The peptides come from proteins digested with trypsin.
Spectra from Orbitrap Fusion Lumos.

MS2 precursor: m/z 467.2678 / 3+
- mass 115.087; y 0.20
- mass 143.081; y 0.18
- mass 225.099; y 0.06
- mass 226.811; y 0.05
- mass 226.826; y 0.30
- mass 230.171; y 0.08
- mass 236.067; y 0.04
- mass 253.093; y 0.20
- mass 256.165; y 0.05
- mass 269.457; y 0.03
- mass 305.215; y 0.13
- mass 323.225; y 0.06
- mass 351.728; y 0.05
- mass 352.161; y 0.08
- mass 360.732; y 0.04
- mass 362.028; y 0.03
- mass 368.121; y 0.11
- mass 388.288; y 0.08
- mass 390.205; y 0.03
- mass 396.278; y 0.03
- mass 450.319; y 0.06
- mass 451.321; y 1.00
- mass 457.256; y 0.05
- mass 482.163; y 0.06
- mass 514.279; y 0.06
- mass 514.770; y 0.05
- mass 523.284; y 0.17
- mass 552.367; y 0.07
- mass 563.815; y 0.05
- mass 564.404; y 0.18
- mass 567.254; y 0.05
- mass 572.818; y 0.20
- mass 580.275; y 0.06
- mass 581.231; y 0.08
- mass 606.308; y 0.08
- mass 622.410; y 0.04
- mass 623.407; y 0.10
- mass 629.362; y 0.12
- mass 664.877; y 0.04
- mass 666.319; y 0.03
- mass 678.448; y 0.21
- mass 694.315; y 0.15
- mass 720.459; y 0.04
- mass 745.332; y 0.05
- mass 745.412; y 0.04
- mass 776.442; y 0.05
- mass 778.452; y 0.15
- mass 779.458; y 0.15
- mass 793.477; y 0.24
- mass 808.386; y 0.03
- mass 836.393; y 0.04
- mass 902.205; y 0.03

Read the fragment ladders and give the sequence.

In neutral form, the 3+ precursor at m/z 467.2678 has a mass of 1398.782 Da.

The y ladder begins at 19.018 (water plus a proton) and is read from the C-terminus:
y1 451.321: +432.303 = K(+304.21)
y2 564.404: +113.083 = L/I
y3 678.448: +114.044 = N
y4 793.477: +115.029 = D
The gap from the last y ion to the whole peptide (MH+) is 606.31, which corresponds to an unresolved gap

b ladder as read from the N-terminus, with a proton (1.007) as the base:
b2 143.081: +142.074 = perhaps A + A
b3 256.165: +113.084 = L/I
b 836.393: +580.228 = an unresolved gap
From the final b ion to the whole peptide (MH+ minus water): 545.39 = maybe K(+304.21) + L/I; order not shown

The complement of y 793.477 lies 351.15 from b 256.165: an unresolved gap

These singly charged ions give only part of the sequence: <142.074>L<351.15>DNLK(tmtpro). Read L as L or I.

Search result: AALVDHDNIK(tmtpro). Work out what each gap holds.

142.074 = AA (calculated 142.074)
351.15 = VDH (calculated 351.154)
Total: 1398.779 Da calculated, 1398.782 Da from the precursor.

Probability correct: 0.99
Ions assigned:
a2: 115.09
b2: 143.08
internal-DH-CO: 225.10
internal-DH: 253.09
b3: 256.17
whole tag: 305.22
internal-VDH: 352.16
internal-DHD: 368.12
y1: 451.32
y5-NH3(2+): 457.26
internal-DHDN: 482.16
y6-H2O(2+): 514.28
y6-NH3(2+): 514.77
y6(2+): 523.28
y7-H2O(2+): 563.82
y2: 564.40
y7(2+): 572.82
y8(2+): 629.36
y9(2+): 664.88
y3: 678.45
y4-NH3: 776.44
y4: 793.48
b8: 836.39